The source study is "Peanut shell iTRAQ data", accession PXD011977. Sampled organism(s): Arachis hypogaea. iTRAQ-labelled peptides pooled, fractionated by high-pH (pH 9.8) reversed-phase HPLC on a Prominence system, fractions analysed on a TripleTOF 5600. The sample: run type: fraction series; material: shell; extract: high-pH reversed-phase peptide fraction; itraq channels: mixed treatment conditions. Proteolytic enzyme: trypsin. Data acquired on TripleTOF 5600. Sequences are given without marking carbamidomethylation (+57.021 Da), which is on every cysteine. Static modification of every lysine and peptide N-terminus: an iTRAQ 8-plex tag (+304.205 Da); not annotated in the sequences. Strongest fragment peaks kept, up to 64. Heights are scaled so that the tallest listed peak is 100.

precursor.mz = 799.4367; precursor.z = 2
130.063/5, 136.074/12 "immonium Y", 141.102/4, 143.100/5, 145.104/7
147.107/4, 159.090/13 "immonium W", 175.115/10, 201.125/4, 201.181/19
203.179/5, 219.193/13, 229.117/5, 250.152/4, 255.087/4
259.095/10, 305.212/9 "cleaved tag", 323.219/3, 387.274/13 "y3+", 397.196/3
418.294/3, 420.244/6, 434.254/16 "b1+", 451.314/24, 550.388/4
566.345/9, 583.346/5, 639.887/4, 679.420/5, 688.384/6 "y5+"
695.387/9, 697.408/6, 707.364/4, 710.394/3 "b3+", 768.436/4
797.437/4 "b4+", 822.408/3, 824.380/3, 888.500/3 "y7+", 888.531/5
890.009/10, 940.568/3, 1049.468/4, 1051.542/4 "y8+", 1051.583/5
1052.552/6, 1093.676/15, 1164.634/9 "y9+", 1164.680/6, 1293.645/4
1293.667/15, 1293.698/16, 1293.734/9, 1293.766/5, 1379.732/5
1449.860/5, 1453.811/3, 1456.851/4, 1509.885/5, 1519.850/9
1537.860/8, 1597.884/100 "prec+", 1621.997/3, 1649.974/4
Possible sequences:
1) EIYSLWDLVR [99%]
Chemical formula: C68[13C]7H116N17[15N]O20
Matched intensity: 36%
Backbone bonds with an ion: 6 of 9
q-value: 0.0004
Observed mass: 1596.859 Da